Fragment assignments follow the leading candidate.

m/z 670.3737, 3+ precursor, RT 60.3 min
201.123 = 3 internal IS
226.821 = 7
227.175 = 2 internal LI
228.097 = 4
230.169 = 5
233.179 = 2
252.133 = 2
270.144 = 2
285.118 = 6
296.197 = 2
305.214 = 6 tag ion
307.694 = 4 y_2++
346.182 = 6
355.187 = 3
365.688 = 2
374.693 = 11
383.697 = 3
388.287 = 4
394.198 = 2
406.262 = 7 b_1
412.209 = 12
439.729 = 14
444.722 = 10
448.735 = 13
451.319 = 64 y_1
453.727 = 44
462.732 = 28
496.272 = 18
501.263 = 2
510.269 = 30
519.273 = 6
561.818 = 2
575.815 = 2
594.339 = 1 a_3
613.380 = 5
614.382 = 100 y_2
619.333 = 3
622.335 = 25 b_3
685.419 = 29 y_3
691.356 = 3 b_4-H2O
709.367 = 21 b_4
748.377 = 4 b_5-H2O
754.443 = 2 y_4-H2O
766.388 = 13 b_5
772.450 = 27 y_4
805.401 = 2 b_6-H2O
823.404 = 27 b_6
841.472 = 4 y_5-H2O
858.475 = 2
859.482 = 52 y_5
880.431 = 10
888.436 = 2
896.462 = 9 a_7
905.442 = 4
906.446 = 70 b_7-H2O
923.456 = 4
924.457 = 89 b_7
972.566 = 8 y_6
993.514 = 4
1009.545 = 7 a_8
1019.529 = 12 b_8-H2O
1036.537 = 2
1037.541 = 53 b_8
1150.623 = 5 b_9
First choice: [TMTpro]-TSESGGTLISSAYK[TMTpro] [99%]
Modified residues: a TMTpro tag on the N-terminus and a TMTpro tag on K14
Molecular formula: C75[13C]14H147N17[15N]4O30
Precursor error: +0.9 ppm
Bonds covered: 12 of 13
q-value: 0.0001
Protein's organism: Bdellovibrio bacteriovorus
Observed mass: 2008.099 Da
Residues the ladder does not order: S2-E3

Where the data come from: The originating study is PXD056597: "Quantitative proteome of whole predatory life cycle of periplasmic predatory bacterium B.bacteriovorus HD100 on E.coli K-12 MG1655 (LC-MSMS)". The sample derives from Bdellovibrio bacteriovorus HD100. The peptides come from proteins digested with trypsin. Acquired on Orbitrap Fusion Lumos.